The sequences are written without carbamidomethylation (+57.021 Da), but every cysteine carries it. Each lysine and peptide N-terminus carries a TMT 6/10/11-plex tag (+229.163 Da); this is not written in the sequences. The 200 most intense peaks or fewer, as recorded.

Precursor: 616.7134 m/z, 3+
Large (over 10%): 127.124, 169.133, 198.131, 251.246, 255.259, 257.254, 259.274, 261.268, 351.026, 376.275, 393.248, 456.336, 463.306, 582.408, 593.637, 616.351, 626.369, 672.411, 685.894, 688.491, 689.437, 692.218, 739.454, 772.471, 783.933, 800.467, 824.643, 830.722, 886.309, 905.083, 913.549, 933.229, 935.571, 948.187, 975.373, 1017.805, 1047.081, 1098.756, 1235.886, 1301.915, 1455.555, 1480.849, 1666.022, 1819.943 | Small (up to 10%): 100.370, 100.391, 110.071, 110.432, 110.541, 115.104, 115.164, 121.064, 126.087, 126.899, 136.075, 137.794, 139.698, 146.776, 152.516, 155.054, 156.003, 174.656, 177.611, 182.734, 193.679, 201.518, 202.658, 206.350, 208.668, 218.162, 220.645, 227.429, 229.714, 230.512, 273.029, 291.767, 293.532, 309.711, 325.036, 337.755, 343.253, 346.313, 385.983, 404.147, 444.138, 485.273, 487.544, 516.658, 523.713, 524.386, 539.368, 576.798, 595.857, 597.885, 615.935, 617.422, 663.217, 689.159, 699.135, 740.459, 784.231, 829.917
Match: LLTDQIPVLYSK (confidence 99%)
Calculated mass: 1847.1174 Da | Bonds covered: 9 of 11 | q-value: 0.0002 | Source protein: glutamine--fructose-6-phosphate transaminase (isomerizing) (MGAL_10B021185, A0A8B6EZL0) | Residues: 49-60
Peaks accounted for: 376.275 y1 | 463.306 y2 | 626.369 y3 | 739.454 y4 | 935.571 y6 | 343.253 b1 | 456.336 b2 | 672.411 b4 | 800.467 b5 | 913.549 b6 | 539.368 b3-H2O | 772.471 a5 | 136.075 immonium Y | 127.124 reporter ion | 740.459 y4 isotope

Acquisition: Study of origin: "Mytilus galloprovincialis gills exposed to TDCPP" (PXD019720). Sample from Mytilus galloprovincialis. Conditions of this sample: run type: fraction series; material: gills; mixed conditions: control, solvent control (acetone) and TDCPP 10 µg/L at 7 and 28 days; extract: high pH reversed-phase peptide fraction; fraction: fraction 7. The digesting enzyme was trypsin. MS/MS acquired on LTQ Orbitrap Elite.